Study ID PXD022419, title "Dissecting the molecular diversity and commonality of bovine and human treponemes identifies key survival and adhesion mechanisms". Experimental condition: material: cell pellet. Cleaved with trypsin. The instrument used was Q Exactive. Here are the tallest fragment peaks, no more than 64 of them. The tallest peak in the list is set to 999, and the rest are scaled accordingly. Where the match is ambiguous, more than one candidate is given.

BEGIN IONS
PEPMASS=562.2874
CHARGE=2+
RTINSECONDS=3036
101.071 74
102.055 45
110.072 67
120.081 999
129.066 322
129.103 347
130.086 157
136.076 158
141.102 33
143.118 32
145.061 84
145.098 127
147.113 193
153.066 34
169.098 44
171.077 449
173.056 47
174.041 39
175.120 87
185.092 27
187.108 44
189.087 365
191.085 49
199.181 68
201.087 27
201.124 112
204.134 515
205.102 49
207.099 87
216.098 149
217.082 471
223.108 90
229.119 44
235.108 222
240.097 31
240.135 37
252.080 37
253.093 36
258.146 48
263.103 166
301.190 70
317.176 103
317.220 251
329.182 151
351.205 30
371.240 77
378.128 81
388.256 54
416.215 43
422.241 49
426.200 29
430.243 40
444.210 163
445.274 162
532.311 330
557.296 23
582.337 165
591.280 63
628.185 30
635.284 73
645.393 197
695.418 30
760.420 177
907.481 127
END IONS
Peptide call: TDFDLSGAIGK (near certain)
Mods: none
Chemical formula: C49H78N12O18
Backbone bonds with an ion: 9 of 10
Protein: Glycine--tRNA ligase (glyQS, A0A0B7GZ58)
Position in protein: 384-394
Measured neutral mass: 1122.560 Da
Residues the ladder does not order: T1-D2
Matched peaks:
Imm-F	120.08
y2	204.13
b2	217.08
a2	189.09
y1-H2O	129.10
y6	532.31
int GA	129.07
y3	317.22
int DF-CO	235.11
y7	645.39
y1	147.11
y8	760.42
int DF	263.10
y5	445.27
y1-NH3	130.09
int LSGA	329.18
int SGA	216.10
y9	907.48
int LS	201.12
int SG	145.06
int DFD	378.13
int GA-CO	101.07
y4	388.26
y6-NH3^2	258.15
y2-NH3	187.11
int DL	229.12